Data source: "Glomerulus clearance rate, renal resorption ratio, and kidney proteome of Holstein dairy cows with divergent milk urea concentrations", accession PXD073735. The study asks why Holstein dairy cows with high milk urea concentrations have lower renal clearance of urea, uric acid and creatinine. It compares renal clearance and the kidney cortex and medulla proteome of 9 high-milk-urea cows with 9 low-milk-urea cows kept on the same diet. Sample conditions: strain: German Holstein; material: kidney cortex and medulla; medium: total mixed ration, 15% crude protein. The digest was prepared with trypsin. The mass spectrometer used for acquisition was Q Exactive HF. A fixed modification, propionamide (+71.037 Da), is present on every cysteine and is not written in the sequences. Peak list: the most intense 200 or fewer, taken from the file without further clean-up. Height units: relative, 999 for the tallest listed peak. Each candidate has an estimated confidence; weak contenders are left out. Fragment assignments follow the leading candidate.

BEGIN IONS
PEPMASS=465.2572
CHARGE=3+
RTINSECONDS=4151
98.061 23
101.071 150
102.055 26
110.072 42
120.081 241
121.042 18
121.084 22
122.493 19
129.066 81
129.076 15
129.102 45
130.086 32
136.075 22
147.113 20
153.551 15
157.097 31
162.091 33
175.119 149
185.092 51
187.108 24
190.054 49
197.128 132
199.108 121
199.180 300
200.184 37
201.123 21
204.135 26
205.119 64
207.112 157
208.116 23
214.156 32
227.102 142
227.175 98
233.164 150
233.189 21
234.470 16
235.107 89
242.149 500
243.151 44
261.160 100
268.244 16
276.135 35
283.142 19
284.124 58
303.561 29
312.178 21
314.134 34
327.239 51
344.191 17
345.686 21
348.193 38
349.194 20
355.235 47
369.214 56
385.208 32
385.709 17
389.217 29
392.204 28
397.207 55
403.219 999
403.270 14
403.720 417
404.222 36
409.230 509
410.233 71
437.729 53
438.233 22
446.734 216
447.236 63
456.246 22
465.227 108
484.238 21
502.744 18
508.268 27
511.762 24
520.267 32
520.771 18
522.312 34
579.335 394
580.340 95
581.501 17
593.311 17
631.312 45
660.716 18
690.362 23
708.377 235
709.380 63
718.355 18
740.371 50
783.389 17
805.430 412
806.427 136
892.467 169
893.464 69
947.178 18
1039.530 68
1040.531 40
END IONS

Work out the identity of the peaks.
* 175.119 = y1+ +R
* 312.178 = y2+ +H
* 409.230 = y3+ +P
* 205.119 = y3++
* 522.312 = y4+ +L
* 579.335 = y5+ +G
* 708.377 = y6+ +E
* 805.430 = y7+ +P
* 403.219 = y7++
* 892.467 = y8+ +S
* 446.734 = y8++
* 1039.530 = y9+ +F
* 520.267 = y9++
* 129.066 = b2+ +GA
* 242.149 = b3+ +L
* 355.235 = b4+ +I
* 392.204 = y3-NH3+
* 690.362 = y6-H2O+
* 345.686 = y6-H2O++
* 437.729 = y8-H2O++
* 101.071 = a2+
* 214.156 = a3+
* 327.239 = a4+
* 157.097 = internal SP-CO
* 185.092 = internal SP
* 199.108 = internal PE-CO
* 199.180 = internal LI-CO
* 207.112 = internal FS-CO
* 227.102 = internal PE
* 227.175 = internal LI
* 233.164 = internal IF-CO
* 235.107 = internal FS
* 261.160 = internal IF
* 284.124 = internal PEG
* 314.134 = internal SPE
* 348.193 = internal IFS
* 397.207 = internal PEGL
* 102.055 = E immonium
* 110.072 = H immonium
* 120.081 = F immonium
* 121.084 = F immonium isotope
* 200.184 = internal LI-CO isotope
* 208.116 = internal FS-CO isotope
* 243.151 = b3+ isotope
* 349.194 = internal IFS isotope
* 403.720 = y7++ isotope
* 404.222 = y7++ 2nd isotope
* 410.233 = y3+ isotope
* 438.233 = y8-H2O++ isotope
* 447.236 = y8++ isotope
* 520.771 = y9++ isotope
* 580.340 = y5+ isotope
* 709.380 = y6+ isotope
* 806.427 = y7+ isotope
* 893.464 = y8+ isotope
* 1040.531 = y9+ isotope

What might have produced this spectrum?
* GALIFSPEGLPHR (near certain)

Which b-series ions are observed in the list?
b2, b3 and b4.

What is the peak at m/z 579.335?
Ion: y5+. m/z: 579.335. Corresponds to the last 5 residues (GLPHR), charge 1+.

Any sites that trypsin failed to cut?
Zero missed sites.